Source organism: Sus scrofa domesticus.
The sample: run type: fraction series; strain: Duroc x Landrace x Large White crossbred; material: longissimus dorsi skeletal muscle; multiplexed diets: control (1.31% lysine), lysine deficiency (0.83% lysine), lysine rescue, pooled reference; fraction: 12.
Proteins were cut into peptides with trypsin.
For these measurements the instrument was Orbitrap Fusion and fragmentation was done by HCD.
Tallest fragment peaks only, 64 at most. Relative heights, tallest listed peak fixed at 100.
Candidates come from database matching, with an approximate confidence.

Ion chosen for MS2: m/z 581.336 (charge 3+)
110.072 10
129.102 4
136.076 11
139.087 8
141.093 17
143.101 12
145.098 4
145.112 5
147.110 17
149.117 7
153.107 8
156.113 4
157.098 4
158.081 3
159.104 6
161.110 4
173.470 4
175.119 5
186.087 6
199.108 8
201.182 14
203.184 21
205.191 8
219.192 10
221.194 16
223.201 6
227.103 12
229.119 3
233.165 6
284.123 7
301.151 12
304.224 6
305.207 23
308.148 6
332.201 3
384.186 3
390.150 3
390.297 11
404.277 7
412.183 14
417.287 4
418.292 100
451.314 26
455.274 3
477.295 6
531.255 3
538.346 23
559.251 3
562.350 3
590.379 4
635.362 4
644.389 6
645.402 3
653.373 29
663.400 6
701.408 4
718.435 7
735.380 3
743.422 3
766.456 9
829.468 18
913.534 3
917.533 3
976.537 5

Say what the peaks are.
451.314 → y1 +K(+304.21)
538.346 → y2 +S
653.373 → y3 +D
766.456 → y4 +I
913.534 → y5 +F
418.292 → b1 +(+304.21)-I
644.389 → b3 +PE
701.408 → b4 +G
829.468 → b5 +Q
976.537 → b6 +F
635.362 → y3-H2O
390.297 → a1
284.123 → PEG internal
559.251 → PEGQF internal

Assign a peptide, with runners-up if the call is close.
  (+304.21)-IPEGQFIDSK(+304.21) (prob. 99%)